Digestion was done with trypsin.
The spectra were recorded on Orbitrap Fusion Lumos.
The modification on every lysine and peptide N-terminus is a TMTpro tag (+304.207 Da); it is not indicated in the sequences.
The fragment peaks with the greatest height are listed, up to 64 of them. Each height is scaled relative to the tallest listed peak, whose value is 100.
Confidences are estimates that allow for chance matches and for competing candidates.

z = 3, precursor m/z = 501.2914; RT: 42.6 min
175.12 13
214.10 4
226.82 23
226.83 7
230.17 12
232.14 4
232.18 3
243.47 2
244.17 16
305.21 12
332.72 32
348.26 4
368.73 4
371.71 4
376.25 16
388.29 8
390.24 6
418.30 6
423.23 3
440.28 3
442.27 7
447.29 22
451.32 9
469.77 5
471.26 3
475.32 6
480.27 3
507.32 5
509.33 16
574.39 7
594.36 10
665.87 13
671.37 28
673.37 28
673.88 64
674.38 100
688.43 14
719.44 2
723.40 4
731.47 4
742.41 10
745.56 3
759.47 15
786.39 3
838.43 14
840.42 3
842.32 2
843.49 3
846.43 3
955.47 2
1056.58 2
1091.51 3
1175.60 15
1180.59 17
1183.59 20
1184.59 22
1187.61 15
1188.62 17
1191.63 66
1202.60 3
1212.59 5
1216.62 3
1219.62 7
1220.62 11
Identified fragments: 175.12 = y_1, 232.14 = y_2, 305.21 = intact tag, 332.72 = y_3++, 348.26 = a_1, 376.25 = b_1, 390.24 = y_4++, 447.29 = b_2, 594.36 = b_3, 723.40 = b_4, 838.43 = b_5
Peptide call: AAFEDKGR
Estimated probability: 99%
Modifications: only the fixed ones; Calculated monoisotopic mass: 1500.8546 Da; Share of listed intensity explained: 17%; Backbone bonds with an ion: 7 of 7; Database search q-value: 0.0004